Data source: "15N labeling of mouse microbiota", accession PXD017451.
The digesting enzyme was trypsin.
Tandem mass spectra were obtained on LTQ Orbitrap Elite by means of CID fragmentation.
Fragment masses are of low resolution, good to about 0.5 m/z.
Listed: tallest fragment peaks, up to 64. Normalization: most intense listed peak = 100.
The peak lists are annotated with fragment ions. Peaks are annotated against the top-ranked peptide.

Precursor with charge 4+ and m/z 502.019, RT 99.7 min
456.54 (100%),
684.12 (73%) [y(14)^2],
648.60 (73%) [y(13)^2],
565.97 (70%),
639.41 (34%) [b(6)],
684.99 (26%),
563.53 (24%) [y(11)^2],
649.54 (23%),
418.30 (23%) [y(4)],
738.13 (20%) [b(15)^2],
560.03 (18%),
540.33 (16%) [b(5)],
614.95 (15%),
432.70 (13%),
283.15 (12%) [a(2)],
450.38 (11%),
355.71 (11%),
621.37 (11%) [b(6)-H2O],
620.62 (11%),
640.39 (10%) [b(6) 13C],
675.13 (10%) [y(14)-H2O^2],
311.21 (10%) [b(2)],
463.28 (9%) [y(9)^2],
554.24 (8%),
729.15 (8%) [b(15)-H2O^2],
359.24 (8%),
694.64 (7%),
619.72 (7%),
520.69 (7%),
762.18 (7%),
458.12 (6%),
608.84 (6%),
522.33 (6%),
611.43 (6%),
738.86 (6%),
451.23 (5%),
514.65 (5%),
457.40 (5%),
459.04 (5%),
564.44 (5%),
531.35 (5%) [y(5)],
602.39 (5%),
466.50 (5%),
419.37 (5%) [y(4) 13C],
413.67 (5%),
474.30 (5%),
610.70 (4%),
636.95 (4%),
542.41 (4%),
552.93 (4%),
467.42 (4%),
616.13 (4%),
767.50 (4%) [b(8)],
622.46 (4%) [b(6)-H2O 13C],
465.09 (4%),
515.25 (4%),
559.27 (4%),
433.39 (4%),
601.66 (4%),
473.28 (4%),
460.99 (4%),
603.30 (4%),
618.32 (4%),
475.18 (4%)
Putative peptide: YFATGVAGLSIVADSLSAIK with a sodium ion in place of a proton (+21.982 Da); the site is not settled
Certainty: 90%
Precursor neutral mass: 2004.047 Da